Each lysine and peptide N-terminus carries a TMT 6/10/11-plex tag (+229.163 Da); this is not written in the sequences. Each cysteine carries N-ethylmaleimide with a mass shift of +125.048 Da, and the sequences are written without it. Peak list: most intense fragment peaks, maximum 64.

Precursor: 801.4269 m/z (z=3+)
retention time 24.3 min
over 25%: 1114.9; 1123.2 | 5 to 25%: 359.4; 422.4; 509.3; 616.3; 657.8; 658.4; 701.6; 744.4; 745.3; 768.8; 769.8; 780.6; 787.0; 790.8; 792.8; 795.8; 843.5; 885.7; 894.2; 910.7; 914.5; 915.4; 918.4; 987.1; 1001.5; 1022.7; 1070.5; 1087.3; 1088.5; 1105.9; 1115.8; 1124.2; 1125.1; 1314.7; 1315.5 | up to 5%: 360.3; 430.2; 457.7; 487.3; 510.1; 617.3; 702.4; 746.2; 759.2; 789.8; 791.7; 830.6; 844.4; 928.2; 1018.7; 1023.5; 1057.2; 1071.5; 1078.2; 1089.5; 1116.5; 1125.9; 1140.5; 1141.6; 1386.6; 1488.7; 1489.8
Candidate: EAGEQVASSPAEVAEKADR
Estimated confidence: firm
Mods: only the fixed ones; Elemental formula: C95[13C]8H170N26[15N]2O37; Mass error: +4.1 ppm; Share of listed intensity explained: 52%; Bond coverage: 13 of 18; Residues the ladder does not order: P10-E12, A14-A17
Fragment matches: 430.2 = b2; 487.3 = b3; 509.3 = y7++; 616.3 = b4; 617.3 = b4 M+1; 657.8 = y10++; 701.6 = y11++; 744.4 = b5; 780.6 = y13++; 843.5 = b6; 844.4 = b6 M+1; 894.2 = y15++; 914.5 = b7; 915.4 = b7 M+1; 918.4 = y6; 987.1 = y17++; 1001.5 = b8; 1022.7 = y18++; 1057.2 = b17++; 1070.5 = b9-H2O; 1114.9 = b18++; 1314.7 = y10; 1315.5 = y10 M+1; 1488.7 = y12; 1489.8 = y12 M+1

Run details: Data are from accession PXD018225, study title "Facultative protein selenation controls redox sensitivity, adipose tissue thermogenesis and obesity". Sample organism: Mus musculus. The proteins were cleaved with trypsin. The fragmentation method was CID, and the measurements were made on LTQ Orbitrap Velos. Fragment masses are of low resolution, good to about 0.5 m/z.